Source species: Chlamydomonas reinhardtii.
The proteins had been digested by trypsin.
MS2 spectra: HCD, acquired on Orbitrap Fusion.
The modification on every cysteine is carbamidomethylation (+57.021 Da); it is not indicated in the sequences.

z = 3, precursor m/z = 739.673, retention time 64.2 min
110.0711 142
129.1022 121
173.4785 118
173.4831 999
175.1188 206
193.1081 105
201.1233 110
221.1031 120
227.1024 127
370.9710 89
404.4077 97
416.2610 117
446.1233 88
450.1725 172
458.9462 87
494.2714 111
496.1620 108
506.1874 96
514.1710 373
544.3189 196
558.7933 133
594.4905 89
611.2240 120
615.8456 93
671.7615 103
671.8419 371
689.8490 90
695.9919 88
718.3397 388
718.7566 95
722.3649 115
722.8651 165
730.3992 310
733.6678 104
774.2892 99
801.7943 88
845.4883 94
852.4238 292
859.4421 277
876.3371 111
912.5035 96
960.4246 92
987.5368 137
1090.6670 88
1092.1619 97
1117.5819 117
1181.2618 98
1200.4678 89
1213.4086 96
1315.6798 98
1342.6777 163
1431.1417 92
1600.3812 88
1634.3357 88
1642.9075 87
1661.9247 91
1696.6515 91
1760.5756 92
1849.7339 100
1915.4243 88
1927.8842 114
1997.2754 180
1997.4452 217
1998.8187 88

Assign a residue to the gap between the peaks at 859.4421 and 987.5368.
gap=128.0947; residue=lysine (K); residue mass=128.0950

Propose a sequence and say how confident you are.
HM(+15.99)NDPYTPEEKEWQQIR
Probability correct: 99%
Next best: n/a

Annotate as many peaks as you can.
prec-CH4SO^3 718.3397, b4 514.1710, y10^2 671.8419, y5 730.3992, y13^2 852.4238, y6 859.4421, y1 175.1188, y4 544.3189, b4-CH4SO 450.1725, y11^2 13C 722.8651, y10 1342.6777, immonium H 110.0711, y7 987.5368, y8^2 558.7933, b5 611.2240, b2-CH4SO 221.1031, y3 416.2610, y11^2 722.3649, y7^2 494.2714, b4-H2O 496.1620, prec-H2O^3 733.6678, b6 774.2892

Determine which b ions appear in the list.
b4, b5 and b6.

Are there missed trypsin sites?
1, after K11.

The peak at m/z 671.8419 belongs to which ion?
It is y10^2 at m/z 671.8419: the last 10 residues (PEEKEWQQIR), charge 2+.

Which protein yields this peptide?
coproporphyrinogen oxidase (Cpx1, Q9S7V1), residues 285 to 301; it is shared, with other genes numbering 1.